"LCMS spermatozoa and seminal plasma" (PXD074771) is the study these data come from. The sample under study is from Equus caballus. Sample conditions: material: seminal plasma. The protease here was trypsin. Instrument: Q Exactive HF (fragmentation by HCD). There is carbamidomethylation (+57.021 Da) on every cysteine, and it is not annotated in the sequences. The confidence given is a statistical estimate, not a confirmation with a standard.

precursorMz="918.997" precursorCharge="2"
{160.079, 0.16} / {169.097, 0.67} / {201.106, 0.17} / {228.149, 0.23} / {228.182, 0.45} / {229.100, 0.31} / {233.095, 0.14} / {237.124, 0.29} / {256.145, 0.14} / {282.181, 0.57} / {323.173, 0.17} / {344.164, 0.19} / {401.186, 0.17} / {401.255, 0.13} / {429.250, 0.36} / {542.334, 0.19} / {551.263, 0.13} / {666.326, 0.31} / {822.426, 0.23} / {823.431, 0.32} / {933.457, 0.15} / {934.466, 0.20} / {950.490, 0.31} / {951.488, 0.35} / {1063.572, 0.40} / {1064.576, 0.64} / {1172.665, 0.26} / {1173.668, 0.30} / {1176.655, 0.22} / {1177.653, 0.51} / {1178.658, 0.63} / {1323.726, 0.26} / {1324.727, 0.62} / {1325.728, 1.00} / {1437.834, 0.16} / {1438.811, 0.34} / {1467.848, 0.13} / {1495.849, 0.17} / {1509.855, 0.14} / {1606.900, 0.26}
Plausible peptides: {"MTPALFLLQRPGPAPMP": "very high"}
Elemental formula: C85H137N21O20S2; Theoretical neutral mass: 1835.9790 Da; Explained intensity: 44%; Peptide ends: one end was not made by the enzyme
Peak annotations: y2-H2O 229.10, b2 233.10, int(PAL) 282.18, int(PGPA) 323.17, y3 344.16, b4 401.19, int(PALF) 429.25, int(PALFL) 542.33, int(PGPAPM) 551.26, y7 666.33, y8 822.43, y9-NH3 933.46, y9 950.49, y9 13C 951.49, y10 1063.57, y11 1176.66, y12 1323.73, b12 1325.73